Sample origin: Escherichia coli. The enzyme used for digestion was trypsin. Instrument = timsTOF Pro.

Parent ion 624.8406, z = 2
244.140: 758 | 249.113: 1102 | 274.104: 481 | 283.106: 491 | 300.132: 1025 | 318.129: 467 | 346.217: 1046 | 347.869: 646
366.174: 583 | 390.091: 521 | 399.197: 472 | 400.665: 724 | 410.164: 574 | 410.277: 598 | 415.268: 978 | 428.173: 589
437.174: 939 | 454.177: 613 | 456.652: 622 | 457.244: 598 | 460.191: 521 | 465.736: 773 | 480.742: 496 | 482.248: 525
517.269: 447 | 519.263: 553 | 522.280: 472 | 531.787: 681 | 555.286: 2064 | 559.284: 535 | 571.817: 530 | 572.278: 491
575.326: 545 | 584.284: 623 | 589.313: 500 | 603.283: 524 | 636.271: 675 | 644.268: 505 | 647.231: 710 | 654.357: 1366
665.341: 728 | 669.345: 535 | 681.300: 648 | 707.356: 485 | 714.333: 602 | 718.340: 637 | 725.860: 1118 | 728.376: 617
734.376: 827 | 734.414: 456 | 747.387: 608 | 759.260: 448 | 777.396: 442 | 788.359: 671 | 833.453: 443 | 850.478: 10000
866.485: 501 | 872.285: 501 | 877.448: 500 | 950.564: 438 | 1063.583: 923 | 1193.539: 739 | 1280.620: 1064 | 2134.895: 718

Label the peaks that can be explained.
y4 = 555.29, y5 = 654.36, y7 = 850.48, y9 = 1063.58, b3 = 300.13, b4 = 399.20, y7-17 = 833.45, b3-17 = 283.11

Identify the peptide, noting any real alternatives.
#1 GQNVPVVFFNK [confident]

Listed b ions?
b3 and b4.

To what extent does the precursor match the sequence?
We calculate m/z 624.8404, so the error is +0.3 ppm.

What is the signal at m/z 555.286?
m/z 555.286 is labelled y4, which refers to the last 4 residues (FFNK), charge 1+.